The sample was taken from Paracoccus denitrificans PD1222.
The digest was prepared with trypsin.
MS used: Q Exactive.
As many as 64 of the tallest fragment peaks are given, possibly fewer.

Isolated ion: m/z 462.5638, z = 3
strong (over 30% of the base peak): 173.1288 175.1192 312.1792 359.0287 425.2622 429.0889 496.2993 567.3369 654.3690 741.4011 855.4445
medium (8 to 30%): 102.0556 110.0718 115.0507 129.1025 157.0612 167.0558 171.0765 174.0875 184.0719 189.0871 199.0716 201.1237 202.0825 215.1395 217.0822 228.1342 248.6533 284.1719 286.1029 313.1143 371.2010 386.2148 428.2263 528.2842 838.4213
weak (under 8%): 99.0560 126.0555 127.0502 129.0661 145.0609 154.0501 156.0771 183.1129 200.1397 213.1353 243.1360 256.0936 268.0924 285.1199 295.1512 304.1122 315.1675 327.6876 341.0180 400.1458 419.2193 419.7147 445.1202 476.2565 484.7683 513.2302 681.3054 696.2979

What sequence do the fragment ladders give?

The neutral mass is 1384.670 Da for the 3+ precursor at m/z 462.5638.

y-ion ladder, read starting at the C-terminus, from H2O plus a proton (19.018):
y1 175.1192: +156.1014 = R
y2 312.1792: +137.0600 = H
y3 425.2622: +113.0830 = L/I
y4 496.2993: +71.0371 = A
y5 567.3369: +71.0376 = A
y6 654.3690: +87.0321 = S
y7 741.4011: +87.0321 = S
y8 855.4445: +114.0434 = N
The gap from the last y ion to the whole peptide (MH+) is 530.23, which corresponds to a gap of unknown composition

b series (read from the N-terminus; start 1.007, a proton):
b? 115.0507: +114.0434 = perhaps N, or G + G
b? 202.0825: +87.0318 = S

Between the cleavages of b 202.0825 and y 855.4445, by the precursor mass: 329.16 = a gap of unknown composition

The steps fix [gap 114.0434]S[gap 329.16]NSSAALHR, where a mass stands for residues that they leave open. Each L may be isoleucine.

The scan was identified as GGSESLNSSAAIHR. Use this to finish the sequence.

GG accounts for the 114.0434 gap (calc. 114.043).
ESL accounts for the 329.16 gap (calc. 329.159).
Calculated mass 1384.670 Da; observed 1384.670 Da.

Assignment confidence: very high
Peak annotations: 102.06 immonium E, 110.07 immonium H, 115.05 b2, 127.05 GS-H2O internal, 145.06 GS internal, 173.13 SL-CO internal, 174.09 a3, 175.12 y1, 183.11 SL-H2O internal, 184.07 b3-H2O, 189.09 SE-CO internal, 199.07 SE-H2O internal, 200.14 LN-CO internal, 201.12 SL internal, 202.08 b3, 213.14 y3 2+, 217.08 SE internal, 228.13 LN internal, 248.65 y4 2+, 284.17 y5 2+, 286.10 SES-H2O internal, 295.15 y2-NH3, 304.11 SES internal, 312.18 y2, 313.11 b4-H2O, 315.17 SLN internal, 327.69 y6 2+, 371.20 y7 2+, 400.15 b5-H2O, 419.22 y8-H2O 2+, 419.71 y8-NH3 2+, 425.26 y3, 428.23 y8 2+, 476.26 y9-NH3 2+, 484.77 y9 2+, 496.30 y4, 513.23 b6-H2O, 528.28 y10 2+, 567.34 y5, 654.37 y6, 741.40 y7, 838.42 y8-NH3, 855.44 y8